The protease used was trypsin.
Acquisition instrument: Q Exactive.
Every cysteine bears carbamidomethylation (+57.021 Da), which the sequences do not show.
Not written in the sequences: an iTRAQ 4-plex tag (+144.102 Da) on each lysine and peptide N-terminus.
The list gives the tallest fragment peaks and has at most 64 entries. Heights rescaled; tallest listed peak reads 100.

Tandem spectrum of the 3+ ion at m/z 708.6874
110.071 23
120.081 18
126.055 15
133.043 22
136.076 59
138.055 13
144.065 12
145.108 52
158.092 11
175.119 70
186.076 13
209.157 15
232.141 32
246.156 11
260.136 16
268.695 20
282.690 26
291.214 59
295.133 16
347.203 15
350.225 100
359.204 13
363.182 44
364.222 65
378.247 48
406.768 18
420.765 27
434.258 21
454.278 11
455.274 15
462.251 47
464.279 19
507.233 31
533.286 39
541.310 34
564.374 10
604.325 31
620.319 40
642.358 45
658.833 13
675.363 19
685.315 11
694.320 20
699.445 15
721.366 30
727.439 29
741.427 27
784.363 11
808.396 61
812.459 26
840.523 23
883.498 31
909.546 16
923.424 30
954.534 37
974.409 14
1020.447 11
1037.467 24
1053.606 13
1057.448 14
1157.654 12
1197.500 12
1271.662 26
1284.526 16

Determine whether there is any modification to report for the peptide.
No modifications to list.

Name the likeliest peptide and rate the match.
  KFYLSCNDSTLCTAR 99%

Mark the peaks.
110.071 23 ?
120.081 18 F immonium
126.055 15 ?
133.043 22 C(cam) immonium
136.076 59 Y immonium
138.055 13 ?
144.065 12 ?
145.108 52 intact tag
158.092 11 y1-NH3+
175.119 70 y1+
186.076 13 ?
209.157 15 b1++
232.141 32 ?
246.156 11 y2+
260.136 16 ?
268.695 20 ?
282.690 26 b2++
291.214 59 ?
295.133 16 ?
347.203 15 y3+
350.225 100 ?
359.204 13 ?
363.182 44 ?
364.222 65 b3++
378.247 48 ?
406.768 18 ?
420.765 27 b4++
434.258 21 ?
454.278 11 ?
455.274 15 b5-H2O++
462.251 47 ?
464.279 19 b5++
507.233 31 y4+
533.286 39 ?
541.310 34 ?
564.374 10 b2+
604.325 31 ?
620.319 40 y5+
642.358 45 ?
658.833 13 b8++
675.363 19 ?
685.315 11 ?
694.320 20 ?
699.445 15 a3+
721.366 30 y6+
727.439 29 b3+
741.427 27 ?
784.363 11 ?
808.396 61 y7+
812.459 26 ?
840.523 23 b4+
883.498 31 ?
909.546 16 b5-H2O+
923.424 30 y8+
954.534 37 ?
974.409 14 ?
1020.447 11 y9-NH3+
1037.467 24 y9+
1053.606 13 ?
1057.448 14 ?
1157.654 12 ?
1197.500 12 y10+
1271.662 26 ?
1284.526 16 y11+

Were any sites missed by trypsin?
1 altogether: after K1.

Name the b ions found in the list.
b1, b2, b3, b4, b5 and b8.

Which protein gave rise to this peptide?
Testis expressed 51 (Tex51, A0A140LIV7), residues 143 to 157.